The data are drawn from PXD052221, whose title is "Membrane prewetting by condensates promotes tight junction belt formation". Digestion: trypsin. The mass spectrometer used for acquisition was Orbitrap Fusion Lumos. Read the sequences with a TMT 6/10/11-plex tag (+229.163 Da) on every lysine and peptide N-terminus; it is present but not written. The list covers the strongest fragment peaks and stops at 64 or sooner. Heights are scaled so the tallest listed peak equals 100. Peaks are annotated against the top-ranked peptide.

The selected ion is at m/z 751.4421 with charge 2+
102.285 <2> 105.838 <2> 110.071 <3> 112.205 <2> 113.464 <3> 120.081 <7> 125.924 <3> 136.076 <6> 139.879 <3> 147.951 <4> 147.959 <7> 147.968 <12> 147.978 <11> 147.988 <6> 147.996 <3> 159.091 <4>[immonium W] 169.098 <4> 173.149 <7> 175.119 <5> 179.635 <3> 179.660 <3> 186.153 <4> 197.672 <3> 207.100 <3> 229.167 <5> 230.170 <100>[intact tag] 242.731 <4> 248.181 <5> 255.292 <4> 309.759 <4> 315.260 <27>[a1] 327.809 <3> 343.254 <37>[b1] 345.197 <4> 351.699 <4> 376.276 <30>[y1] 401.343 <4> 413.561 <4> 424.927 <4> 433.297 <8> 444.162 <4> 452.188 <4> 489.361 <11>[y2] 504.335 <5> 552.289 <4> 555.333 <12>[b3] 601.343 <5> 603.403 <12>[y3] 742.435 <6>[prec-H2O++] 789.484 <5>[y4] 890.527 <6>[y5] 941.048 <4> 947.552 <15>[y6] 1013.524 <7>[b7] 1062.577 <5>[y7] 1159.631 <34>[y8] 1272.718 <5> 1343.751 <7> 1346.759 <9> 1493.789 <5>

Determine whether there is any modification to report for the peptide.
No, there is none to report.

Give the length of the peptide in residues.
9 residues.

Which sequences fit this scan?
* LPDGTWNLK | very high, 99%

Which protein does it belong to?
Dual specificity tyrosine-phosphorylation-regulated kinase 1A (DYRK1A, A0A8C0PFN4), residues 398 to 406.

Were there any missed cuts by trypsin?
It has none.

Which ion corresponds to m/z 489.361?
Peak m/z 489.361 -> y2: the last 2 residues (LK), charge 1+.